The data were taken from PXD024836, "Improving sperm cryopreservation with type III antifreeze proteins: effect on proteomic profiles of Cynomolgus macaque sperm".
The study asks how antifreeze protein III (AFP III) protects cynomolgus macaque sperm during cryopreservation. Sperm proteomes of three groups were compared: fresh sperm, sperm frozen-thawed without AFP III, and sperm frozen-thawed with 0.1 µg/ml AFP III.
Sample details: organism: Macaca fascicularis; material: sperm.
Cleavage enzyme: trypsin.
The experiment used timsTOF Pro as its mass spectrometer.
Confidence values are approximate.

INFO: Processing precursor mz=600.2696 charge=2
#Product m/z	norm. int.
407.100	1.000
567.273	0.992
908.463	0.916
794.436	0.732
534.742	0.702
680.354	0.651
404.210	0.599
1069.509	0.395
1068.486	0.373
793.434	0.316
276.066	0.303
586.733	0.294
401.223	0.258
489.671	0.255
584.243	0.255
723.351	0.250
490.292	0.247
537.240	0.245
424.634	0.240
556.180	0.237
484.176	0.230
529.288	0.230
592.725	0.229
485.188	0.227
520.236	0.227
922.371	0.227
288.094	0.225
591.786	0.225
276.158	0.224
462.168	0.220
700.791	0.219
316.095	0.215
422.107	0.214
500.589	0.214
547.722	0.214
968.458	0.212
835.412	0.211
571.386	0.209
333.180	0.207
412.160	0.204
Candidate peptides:
* MC(+57.02)DIIYAGEK 99%
Elemental formula: C51H82N12O17S2
Theoretical neutral mass: 1198.5362 Da
Precursor mass error: -9.6 ppm
Intensity explained: 44%
Measured neutral mass: 1198.525 Da
Specificity: one end was not made by the enzyme
Order taken from the database: E9-K10
Assigned peaks: y2 = 276.158; y3 = 333.180; y4 = 404.210; y5 = 567.273; y6 = 680.354; y7 = 793.434; y8 = 908.463; y9 = 1068.486; y9++ = 534.742; b3 = 407.100